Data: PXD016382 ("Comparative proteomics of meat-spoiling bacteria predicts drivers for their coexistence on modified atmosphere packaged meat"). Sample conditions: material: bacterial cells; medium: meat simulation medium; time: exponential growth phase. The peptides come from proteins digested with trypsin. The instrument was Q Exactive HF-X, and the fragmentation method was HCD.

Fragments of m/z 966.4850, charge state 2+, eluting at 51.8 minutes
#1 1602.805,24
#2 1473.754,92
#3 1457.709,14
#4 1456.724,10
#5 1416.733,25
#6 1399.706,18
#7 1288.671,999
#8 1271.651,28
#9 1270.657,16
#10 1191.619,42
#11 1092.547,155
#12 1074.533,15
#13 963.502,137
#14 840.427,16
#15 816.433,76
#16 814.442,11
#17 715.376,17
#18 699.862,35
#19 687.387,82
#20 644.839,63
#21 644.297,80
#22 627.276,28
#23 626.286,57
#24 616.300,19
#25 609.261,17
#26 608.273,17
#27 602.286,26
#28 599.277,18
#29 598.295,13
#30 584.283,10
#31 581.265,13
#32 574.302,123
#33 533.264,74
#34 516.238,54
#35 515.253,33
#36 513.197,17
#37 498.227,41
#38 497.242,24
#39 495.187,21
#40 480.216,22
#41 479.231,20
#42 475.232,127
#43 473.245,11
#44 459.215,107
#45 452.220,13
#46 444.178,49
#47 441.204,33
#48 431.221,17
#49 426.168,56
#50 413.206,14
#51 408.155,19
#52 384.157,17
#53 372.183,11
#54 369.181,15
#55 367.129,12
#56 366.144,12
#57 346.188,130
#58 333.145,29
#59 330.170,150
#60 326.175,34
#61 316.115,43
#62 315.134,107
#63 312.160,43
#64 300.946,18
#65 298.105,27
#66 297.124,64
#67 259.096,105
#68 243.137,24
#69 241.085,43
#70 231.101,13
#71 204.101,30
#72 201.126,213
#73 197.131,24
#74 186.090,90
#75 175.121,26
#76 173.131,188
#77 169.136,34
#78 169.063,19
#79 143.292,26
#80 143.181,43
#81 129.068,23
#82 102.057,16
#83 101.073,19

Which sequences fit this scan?
TLDEGQPVEFEIVEGNR
ID confidence: firm, 99%
Runners-up: none

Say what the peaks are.
101.07 [imm Q]; 102.06 [imm E]; 175.12 [y1+]; 186.09 [int GQ]; 197.13 [b2-H2O+]; 243.14 [int EI]; 297.12 [int EGQ-H2O]; 312.16 [b3-H2O+]; 315.13 [int EGQ]; 326.18 [int PVE]; 330.17 [b3+]; 346.19 [y3+]; 431.22 [a4+]; 441.20 [b4-H2O+]; 459.22 [b4+]; 473.25 [y8-H2O++]; 475.23 [y4+]; 498.23 [b5-H2O+]; 516.24 [b5+]; 574.30 [y5+]; 602.29 [int PVEFE]; 616.30 [a6+]; 626.29 [b6-H2O+]; 627.28 [b6-NH3+]; 644.30 [b6+]; 644.84 [y11++]; 687.39 [y6+]; 699.86 [y12-H2O++]; 715.38 [int PVEFEI]; 816.43 [y7+]; 840.43 [b8+]; 963.50 [y8+]; 1074.53 [y9-H2O+]; 1092.55 [y9+]; 1191.62 [y10+]; 1270.66 [y11-H2O+]; 1271.65 [y11-NH3+]; 1288.67 [y11+]; 1399.71 [y12-NH3+]; 1416.73 [y12+]; 1456.72 [y13-NH3+]; 1473.75 [y13+]; 1602.81 [y14+]

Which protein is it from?
Cold-shock protein (RAK27_15985, A0AAW9K8N3, Carnobacterium maltaromaticum), residues 40 to 56.

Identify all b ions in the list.
b3, b4, b5, b6 and b8.